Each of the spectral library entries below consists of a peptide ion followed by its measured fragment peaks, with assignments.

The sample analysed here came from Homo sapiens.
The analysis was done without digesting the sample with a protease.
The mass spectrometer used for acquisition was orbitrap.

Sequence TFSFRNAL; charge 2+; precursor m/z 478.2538
70.066 <77>
72.081 <68>
74.061 <93> [a1+]
84.045 <24>
84.081 <41>
86.097 <286> [immonium L/I]
101.071 <58>
107.049 <11>
110.071 <10>
115.087 <10>
118.086 <15>
120.081 <281> [immonium F]
129.102 <52>
132.102 <63> [y1+]
136.076 <57>
143.118 <10>
157.133 <37>
158.095 <10>
165.054 <12>
166.086 <12>
173.128 <14>
177.102 <34>
182.081 <19>
185.128 <35> [y2-H2O+]
186.088 <11> [int. NA]
201.123 <15>
203.117 <13>
207.112 <23> [int. FS-CO]
219.133 <19>
221.128 <773> [a2+]
235.107 <18> [int. FS]
249.123 <89> [b2+]
299.208 <14>
351.206 <41>
391.210 <23> [int. SFR]
398.276 <14>
429.216 <13>
473.284 <30> [y4+]
495.834 <52>
505.248 <14> [int. SFRN]
509.350 <30>
511.360 <11>
526.371 <11>
548.292 <15>
559.263 <13>
576.289 <29>
594.297 <35>
605.341 <22>
606.340 <56>
620.350 <97> [y5+]
657.469 <24>
689.368 <12> [y6-H2O+]
690.361 <20> [y6-NH3+]
707.383 <999> [y6+]
717.366 <25>
753.392 <13>
754.413 <25>
770.547 <29>
796.403 <14>
824.405 <16> [b7+]
841.444 <26>
841.596 <11>
854.457 <50> [y7+]
855.447 <15>
Estimated confidence: 0.99

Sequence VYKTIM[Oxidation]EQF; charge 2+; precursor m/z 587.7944
84.045 <247> [immonium E-H2O]
84.081 <274> [immonium K-NH3]
86.097 <404> [immonium L/I]
101.071 <176> [immonium Q]
102.055 <98> [immonium E]
110.071 <79>
120.081 <654> [immonium F]
129.102 <618>
136.075 <976> [immonium Y]
147.076 <55>
165.054 <38>
166.086 <474> [y1+]
182.081 <115>
187.144 <44>
218.113 <71>
218.139 <42>
231.113 <45>
235.144 <999> [a2+]
240.097 <164>
257.124 <109>
263.140 <211> [b2+]
276.134 <171> [y2-H2O+]
277.085 <147> [int. M[Oxidation]E]
277.117 <246> [y2-NH3+]
292.164 <114> [int. YK]
294.109 <34>
294.144 <83> [y2+]
319.159 <48>
362.174 <95> [int. TIM[Oxidation]]
368.675 <160>
378.663 <68>
388.148 <115>
390.198 <51>
390.690 <33>
391.233 <37> [b3+]
392.661 <33>
405.143 <147> [int. M[Oxidation]EQ]
426.269 <110>
454.715 <89>
474.273 <63> [b4-H2O+]
479.126 <40>
490.269 <37> [int. KTIM[Oxidation]]
492.281 <72> [b4+]
498.617 <37>
501.130 <72>
545.283 <53>
605.369 <32> [b5+]
617.332 <36>
619.312 <100> [y5-CH4SO+]
636.335 <193>
688.399 <155> [b6-CH4SO+]
747.367 <232>
752.400 <110> [b6+]
782.377 <58>
799.402 <199>
831.423 <81>
848.445 <182> [y7-CH4SO+]
865.386 <333>
879.422 <66>
881.436 <68> [b7+]
895.423 <110> [y7-NH3+]
910.427 <162>
912.446 <376> [y7+]
1075.506 <129> [y8+]
Estimated confidence: 0.99